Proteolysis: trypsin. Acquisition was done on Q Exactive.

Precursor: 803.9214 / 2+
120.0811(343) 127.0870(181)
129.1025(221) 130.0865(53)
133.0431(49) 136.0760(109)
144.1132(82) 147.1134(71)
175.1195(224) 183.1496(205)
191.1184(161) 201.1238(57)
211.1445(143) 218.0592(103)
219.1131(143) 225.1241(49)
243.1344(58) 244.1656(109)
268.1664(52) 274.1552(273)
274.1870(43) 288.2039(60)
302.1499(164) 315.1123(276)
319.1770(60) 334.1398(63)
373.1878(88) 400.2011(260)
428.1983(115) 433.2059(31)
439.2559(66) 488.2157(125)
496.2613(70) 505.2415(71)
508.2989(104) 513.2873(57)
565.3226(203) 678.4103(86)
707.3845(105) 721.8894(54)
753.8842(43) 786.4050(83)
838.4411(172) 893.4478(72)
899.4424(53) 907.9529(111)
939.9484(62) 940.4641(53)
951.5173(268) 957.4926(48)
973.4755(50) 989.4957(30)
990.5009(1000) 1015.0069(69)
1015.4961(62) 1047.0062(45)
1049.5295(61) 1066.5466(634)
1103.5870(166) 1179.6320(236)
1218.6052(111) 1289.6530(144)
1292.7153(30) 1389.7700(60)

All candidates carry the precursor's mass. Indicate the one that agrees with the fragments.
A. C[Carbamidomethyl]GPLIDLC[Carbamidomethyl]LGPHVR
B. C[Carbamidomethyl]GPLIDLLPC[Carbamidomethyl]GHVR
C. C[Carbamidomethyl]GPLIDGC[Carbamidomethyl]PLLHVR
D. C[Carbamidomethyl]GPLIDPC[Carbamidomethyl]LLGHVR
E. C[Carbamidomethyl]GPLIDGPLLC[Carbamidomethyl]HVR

Option A. Matches (b and y ions) = 14 for A, 11 for B, 10 for C, 10 for D and 10 for E.

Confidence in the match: very likely
Labelled peaks:
- 1066.5466: y_9
- 315.1123: b_3
- 951.5173: y_8
- 400.2011: a_4
- 1179.6320: y_10
- 175.1195: y_1
- 565.3226: y_5
- 838.4411: y_7
- 428.1983: b_4
- 508.2989: y_4
- 218.0592: b_2
- 678.4103: y_6
- 439.2559: internal-PLID
- 1049.5295: y_9-NH3
- 1389.7700: y_12
- 268.1664: internal-GPL
- 133.0431: a_1
- 274.1870: y_2
- 1292.7153: y_11